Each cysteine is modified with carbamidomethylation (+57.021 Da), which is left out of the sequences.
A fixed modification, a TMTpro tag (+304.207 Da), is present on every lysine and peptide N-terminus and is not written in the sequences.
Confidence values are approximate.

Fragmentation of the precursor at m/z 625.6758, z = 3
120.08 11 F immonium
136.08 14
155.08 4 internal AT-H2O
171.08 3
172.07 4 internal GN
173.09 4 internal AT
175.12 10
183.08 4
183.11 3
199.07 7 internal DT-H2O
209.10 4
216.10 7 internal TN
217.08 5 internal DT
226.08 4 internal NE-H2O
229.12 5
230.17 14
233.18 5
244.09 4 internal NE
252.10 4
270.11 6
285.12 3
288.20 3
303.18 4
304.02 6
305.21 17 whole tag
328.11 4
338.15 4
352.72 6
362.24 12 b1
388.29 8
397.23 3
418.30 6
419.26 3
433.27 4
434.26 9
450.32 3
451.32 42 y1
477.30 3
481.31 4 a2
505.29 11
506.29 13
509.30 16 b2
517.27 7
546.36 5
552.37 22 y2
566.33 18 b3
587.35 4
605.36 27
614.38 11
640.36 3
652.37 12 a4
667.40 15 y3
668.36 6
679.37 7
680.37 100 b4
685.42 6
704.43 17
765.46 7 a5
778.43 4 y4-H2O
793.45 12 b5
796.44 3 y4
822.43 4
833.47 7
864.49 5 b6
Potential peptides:
1) GFGNIATNEDTK [99%]
Theoretical neutral mass: 1874.0031 Da; Error: +1.3 ppm; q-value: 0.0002; Protein: Fibrinogen beta chain (Fgb, P14480); Protein's organism: Rattus norvegicus; Order not fixed by the main ion series: T7-N8

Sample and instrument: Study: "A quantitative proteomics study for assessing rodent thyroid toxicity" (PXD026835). Organism of origin: Rattus norvegicus. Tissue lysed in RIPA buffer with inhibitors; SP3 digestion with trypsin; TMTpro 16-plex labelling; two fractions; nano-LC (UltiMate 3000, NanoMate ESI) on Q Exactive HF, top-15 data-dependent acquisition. Recorded for this sample: strain: Wistar (RjHan:WI), male; material: liver; fraction: 1. The peptides result from digestion with trypsin. The measurements used Q Exactive HF as the mass spectrometer and HCD for fragmentation.